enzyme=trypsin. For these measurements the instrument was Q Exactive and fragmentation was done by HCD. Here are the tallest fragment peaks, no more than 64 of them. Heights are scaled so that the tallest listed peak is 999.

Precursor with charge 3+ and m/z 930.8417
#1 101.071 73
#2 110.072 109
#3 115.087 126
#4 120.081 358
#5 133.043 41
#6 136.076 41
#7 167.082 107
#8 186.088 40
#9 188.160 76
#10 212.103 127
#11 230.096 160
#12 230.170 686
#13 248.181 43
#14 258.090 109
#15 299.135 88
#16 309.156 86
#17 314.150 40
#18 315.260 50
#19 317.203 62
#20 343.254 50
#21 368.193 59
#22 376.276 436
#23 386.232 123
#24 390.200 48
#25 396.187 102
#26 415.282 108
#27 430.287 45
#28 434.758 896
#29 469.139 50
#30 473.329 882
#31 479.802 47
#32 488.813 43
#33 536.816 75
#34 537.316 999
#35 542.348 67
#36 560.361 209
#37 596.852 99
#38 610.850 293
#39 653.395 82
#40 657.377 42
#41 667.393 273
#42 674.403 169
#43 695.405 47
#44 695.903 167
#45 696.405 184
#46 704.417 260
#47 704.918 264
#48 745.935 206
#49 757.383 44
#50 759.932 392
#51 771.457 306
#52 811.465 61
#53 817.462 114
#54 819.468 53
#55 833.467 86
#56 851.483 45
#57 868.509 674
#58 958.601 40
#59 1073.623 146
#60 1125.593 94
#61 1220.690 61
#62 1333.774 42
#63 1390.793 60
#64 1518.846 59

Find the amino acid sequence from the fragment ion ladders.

The 3+ precursor at m/z 930.8417 corresponds to a neutral mass of 2789.503 Da.

y series, read from the C-terminus, starting from water plus a proton (19.018):
y1 376.276: +357.258 = K(+229.16)
y2 473.329: +97.053 = P
y3 560.361: +87.032 = S
y4 674.403: +114.042 = N
y5 771.457: +97.054 = P
y6 868.509: +97.052 = P
y8 1125.593: +257.084 = maybe C(+57.02) + P, or E + Q; order not shown
Beyond the last y ion, up to the whole peptide (MH+): 1664.92 = a gap, not read here

b fragments, read from the N-terminus, starting with one proton (1.007):
b1 343.254: +342.247 = L/I with the terminal +229.16
b(n) 958.601: +615.347 = a gap, not read here
b(n) 1073.623: +115.022 = D
b(n) 1220.690: +147.067 = F
b(n) 1333.774: +113.084 = L/I
b(n) 1390.793: +57.019 = G
b(n) 1518.846: +128.053 = Q

Between the cleavages of b 1518.846 and y 1125.593, by the precursor mass: 147.08 = F

What the steps support is (+229.16)-L(615.347 Da)DFLGQF(257.084 Da)PPNSPK(+229.16); they leave the rest open. Read L as L or I.

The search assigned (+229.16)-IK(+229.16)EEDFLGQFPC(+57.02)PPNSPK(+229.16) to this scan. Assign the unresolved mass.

The gap of 615.347 is K(+229.16)EE, calculated 615.343.
The gap of 257.084 is PC(+57.02), calculated 257.083.
Calculated mass 2789.503 Da; observed 2789.503 Da.

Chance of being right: 0.99
Matched peaks:
* 101.071 = imm Q
* 120.081 = imm F
* 133.043 = imm C(cam)
* 186.088 = int GQ
* 212.103 = int PN
* 230.096 = int PC(+57.02)-CO
* 230.170 = intact tag
* 258.090 = int PC(+57.02)
* 299.135 = int PNS
* 309.156 = int PPN
* 315.260 = a1
* 343.254 = b1
* 376.276 = y1
* 386.232 = y5++
* 396.187 = int PPNS
* 415.282 = b3++
* 434.758 = y6++
* 473.329 = y2
* 479.802 = b4++
* 537.316 = b5++
* 542.348 = y3-H2O
* 560.361 = y3
* 610.850 = b6++
* 657.377 = y4-NH3
* 667.393 = b7++
* 674.403 = y4
* 695.903 = b8++
* 696.405 = b8++ isotope
* 759.932 = b9++
* 771.457 = y5
* 833.467 = b10++
* 851.483 = y6-NH3
* 868.509 = y6
* 958.601 = b4
* 1073.623 = b5
* 1125.593 = y8
* 1220.690 = b6
* 1333.774 = b7
* 1390.793 = b8
* 1518.846 = b9